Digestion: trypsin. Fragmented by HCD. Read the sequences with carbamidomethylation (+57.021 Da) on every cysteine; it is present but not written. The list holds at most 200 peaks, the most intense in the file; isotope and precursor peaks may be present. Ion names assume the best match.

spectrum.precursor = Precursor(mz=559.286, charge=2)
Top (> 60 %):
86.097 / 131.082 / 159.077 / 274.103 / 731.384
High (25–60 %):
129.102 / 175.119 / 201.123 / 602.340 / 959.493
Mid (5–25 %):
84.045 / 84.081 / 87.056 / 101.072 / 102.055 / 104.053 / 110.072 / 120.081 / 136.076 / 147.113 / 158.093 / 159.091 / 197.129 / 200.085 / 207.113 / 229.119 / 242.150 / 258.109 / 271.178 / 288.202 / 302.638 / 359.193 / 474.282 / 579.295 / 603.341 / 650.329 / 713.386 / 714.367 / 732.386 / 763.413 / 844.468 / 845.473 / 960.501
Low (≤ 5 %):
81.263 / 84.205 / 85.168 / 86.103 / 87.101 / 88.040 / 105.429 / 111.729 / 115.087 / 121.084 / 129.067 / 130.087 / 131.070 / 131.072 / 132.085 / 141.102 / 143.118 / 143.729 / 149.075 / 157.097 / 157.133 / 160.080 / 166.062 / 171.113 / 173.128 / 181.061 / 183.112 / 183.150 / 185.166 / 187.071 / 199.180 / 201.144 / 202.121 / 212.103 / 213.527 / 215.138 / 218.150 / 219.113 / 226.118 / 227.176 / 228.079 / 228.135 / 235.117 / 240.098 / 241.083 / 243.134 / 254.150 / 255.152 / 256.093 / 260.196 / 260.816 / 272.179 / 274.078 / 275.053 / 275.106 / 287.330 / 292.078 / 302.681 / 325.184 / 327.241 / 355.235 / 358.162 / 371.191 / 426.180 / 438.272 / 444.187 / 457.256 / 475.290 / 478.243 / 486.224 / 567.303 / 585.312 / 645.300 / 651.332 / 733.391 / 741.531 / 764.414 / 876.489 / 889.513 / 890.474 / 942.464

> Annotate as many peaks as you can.
a2 (131.082) | immonium L/I (86.097) | b3 (274.103) | y5 (731.384) | b2 (159.077) | int DI-CO (201.123) | y1 (175.119) | y7 (959.493) | y4 (602.340) | y6 (844.468) | y3 (474.282) | y5 13C (732.386) | y2 (288.202) | y7 13C (960.501) | immonium E-H2O (84.045) | immonium W (159.091) | y6 13C (845.473) | int EQ (258.109) | y4 13C (603.341) | immonium E (102.055) | immonium Q (101.072) | y2-NH3 (271.178) | y1-NH3 (158.093) | int DI (229.119) | y3-NH3 (457.256) | b3 13C (275.106) | int EQ-H2O (240.098) | immonium L/I 13C (87.101) | y4-NH3 (585.312) | a2 13C (132.085) | int IE (243.134) | int AD (187.071) | int EQW-H2O (426.180) | immonium D (88.040) | b2 13C (160.080) | int DIE (358.162) | int EQW (444.187) | int IE-CO (215.138) | int IEQ (371.191) | y7-NH3 (942.464) | b3-H2O (256.093) | y5 13C2 (733.391)

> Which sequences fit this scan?
SADIEQWIR
Certainty: 0.99
Looks chimeric with: AGLILATMATR, 2+, precursor 559.32. Ions: b2 (129.067) | b3 (242.150) | b4 (355.235) | y4 (478.243) | y5 (579.295) | y6 (650.329) | y7 (763.413)